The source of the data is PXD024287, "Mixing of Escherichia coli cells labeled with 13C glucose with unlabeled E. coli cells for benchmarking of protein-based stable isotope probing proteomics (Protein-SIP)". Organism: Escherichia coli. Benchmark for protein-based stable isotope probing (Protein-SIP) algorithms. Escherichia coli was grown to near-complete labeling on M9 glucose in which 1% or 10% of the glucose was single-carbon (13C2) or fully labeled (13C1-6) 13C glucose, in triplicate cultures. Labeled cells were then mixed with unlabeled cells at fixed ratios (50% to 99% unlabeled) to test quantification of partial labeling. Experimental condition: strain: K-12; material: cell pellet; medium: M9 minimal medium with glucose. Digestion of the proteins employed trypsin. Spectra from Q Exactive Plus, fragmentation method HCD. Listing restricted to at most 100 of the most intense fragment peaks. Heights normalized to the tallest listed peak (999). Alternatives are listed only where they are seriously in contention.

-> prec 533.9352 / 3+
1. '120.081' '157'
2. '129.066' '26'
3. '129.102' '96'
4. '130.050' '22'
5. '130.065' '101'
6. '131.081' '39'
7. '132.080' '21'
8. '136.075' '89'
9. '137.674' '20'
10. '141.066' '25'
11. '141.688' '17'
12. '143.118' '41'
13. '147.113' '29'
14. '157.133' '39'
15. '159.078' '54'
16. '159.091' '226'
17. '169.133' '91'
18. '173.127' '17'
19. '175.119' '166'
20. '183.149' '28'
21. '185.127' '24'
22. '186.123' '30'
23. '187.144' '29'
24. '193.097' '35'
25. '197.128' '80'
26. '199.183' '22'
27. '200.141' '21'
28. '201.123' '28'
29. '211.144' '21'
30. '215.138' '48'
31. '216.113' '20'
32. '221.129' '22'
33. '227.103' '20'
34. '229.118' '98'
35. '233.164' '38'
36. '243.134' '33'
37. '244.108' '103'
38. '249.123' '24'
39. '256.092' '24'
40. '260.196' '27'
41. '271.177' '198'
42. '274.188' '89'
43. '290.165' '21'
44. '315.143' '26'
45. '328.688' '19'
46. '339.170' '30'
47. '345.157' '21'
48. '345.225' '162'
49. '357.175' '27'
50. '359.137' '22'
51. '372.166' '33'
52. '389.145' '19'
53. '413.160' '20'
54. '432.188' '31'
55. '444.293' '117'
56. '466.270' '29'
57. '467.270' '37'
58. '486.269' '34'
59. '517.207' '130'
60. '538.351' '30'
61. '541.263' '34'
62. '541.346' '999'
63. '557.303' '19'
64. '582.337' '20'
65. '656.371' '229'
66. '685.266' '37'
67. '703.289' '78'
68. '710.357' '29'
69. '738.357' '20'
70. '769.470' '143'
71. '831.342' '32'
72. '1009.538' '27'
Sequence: ASDWGWQIDPVGLR
Probability correct: 99%
Chemical formula: C73H106N20O21
Monoisotopic mass: 1598.7841 Da
Bonds covered: 9 of 13
Taxon: Escherichia coli
Neutral mass: 1598.784 Da
Residues whose order the peaks leave open: A1-S2, D3-G5, G12-L13
Ions assigned:
131.081	a2
141.066	b2-H2O
159.078	b2
159.091	Imm-W
169.133	int PV-CO
175.119	y1
197.128	int PV
201.123	int ID-CO
216.113	int WG-CO
229.118	int ID
244.108	int WG
256.092	b3-H2O
271.177	y5++
315.143	int WQ
328.688	y6++
345.225	y3
357.175	int QID
359.137	int DWG
372.166	int GWQ
389.145	int SDW
444.293	y4
517.207	b5
541.346	y5
656.371	y6
685.266	b6-H2O
703.289	b6
769.470	y7
831.342	b7